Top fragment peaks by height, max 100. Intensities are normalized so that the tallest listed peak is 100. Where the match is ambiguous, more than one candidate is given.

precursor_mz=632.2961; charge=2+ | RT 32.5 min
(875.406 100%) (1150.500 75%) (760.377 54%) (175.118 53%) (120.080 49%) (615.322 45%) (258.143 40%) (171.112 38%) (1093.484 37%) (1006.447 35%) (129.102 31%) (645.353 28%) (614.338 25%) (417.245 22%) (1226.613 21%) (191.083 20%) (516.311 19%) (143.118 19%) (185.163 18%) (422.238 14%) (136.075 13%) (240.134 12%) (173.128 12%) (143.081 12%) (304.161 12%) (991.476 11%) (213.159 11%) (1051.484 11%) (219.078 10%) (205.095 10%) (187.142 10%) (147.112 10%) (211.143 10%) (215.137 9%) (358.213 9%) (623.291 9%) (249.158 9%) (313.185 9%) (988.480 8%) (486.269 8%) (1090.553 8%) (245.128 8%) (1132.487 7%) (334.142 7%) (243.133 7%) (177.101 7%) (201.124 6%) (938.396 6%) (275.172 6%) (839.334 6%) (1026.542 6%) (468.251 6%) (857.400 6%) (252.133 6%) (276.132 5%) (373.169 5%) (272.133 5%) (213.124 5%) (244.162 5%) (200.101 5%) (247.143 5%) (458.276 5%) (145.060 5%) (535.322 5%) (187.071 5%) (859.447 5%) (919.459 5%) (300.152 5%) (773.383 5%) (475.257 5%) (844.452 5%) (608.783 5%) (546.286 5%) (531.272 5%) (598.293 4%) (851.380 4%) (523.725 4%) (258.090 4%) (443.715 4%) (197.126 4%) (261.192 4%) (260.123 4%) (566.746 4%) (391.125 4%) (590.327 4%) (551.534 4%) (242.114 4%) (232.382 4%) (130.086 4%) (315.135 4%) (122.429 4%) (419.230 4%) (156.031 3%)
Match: LGSMDDEVLER
How sure: 0.99
Competing matches: none
Molecular formula: C51H86N14O21S
Theoretical neutral mass: 1262.5813 Da
Precursor mass error: -2.9 ppm
Bond coverage: 10 of 10
Protein's organism: Caenorhabditis elegans
Order not shown by the fragments: none
Labelled peaks: 143.118 is a(2), 145.060 is internal GS, 171.112 is b(2), 175.118 is y(1), 185.163 is internal VL-CO, 191.083 is internal SM-CO, 213.159 is internal VL, 215.137 is internal LE-CO, 219.078 is internal SM, 240.134 is b(3)-H2O, 243.133 is internal LE, 258.143 is b(3), 304.161 is y(2), 391.125 is internal GSMD, 417.245 is y(3), 516.311 is y(4), 566.746 is y(10)-H2O 2+, 623.291 is prec-H2O 2+, 645.353 is y(5), 760.377 is y(6), 857.400 is y(7)-H2O, 875.406 is y(7), 1006.447 is y(8), 1093.484 is y(9), 1132.487 is y(10)-H2O, 1150.500 is y(10)

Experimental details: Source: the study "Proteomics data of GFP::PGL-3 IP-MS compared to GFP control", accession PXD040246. Taxonomy: Caenorhabditis elegans. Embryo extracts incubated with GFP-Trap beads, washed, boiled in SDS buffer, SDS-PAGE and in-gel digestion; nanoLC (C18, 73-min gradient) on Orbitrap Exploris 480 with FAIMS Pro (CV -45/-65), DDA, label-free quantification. Sample details: material: embryos; treatment: heat stress (26 °C); extract: GFP-Trap immunoprecipitation. Proteolytic enzyme: trypsin. Measured on Orbitrap Exploris 480 (HCD).